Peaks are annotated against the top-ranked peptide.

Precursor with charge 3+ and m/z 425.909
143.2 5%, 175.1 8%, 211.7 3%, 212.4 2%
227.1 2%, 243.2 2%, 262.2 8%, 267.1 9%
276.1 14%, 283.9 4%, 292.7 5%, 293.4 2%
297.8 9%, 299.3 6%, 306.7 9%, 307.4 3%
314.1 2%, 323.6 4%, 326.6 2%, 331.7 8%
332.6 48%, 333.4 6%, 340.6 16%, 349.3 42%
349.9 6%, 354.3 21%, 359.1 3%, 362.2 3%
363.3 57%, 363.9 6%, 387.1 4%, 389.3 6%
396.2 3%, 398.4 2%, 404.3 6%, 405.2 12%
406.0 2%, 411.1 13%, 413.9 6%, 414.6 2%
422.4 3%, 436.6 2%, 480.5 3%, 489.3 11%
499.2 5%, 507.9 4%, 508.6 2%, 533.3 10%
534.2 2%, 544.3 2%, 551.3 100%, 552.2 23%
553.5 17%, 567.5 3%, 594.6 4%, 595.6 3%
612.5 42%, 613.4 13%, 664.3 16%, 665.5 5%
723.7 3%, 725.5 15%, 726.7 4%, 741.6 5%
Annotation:
175.1,y1 +R
262.2,y2 +S
551.3,y4 +EC[+57.0215]
276.1,y4 2+
664.3,y5 +L
332.6,y5 2+
389.3,y6 2+ +L
489.3,y8 2+ +VT
299.3,b2 +[+57.0215]-LK
398.4,b3 +V
612.5,b5 +TL
306.7,b5 2+
725.5,b6 +L
363.3,b6 2+
507.9,b8 2+ +EC[+57.0215]
405.2,y3-NH3
533.3,y4-H2O
297.8,b5-H2O 2+
354.3,b6-H2O 2+
143.2,a1
406.0,y3-NH3 13C
552.2,y4 13C
613.4,b5 13C
665.5,y5 13C
726.7,b6 13C
Best match: [+57.0215]-LKVTLLEC[+57.0215]SR
Chance of being right: 0.85
Mods: carbamidomethylation on the N-terminus and carbamidomethylation on C8; Molecular formula: C54H98N16O17S; Explained intensity: 67%; Bonds covered: 7 of 9; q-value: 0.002; Protein: PDZ domain-containing protein 8 (Pdzd8, B9EJ80)

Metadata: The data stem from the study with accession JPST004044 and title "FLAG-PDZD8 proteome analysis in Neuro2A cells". Sample: Mus musculus. Sample conditions: strain: Neuro2A; material: cells; extract: FLAG immunoprecipitate. The digest was prepared with trypsin. Source instrument: LTQ Orbitrap. Fragment m/z values are accurate only to about 0.5.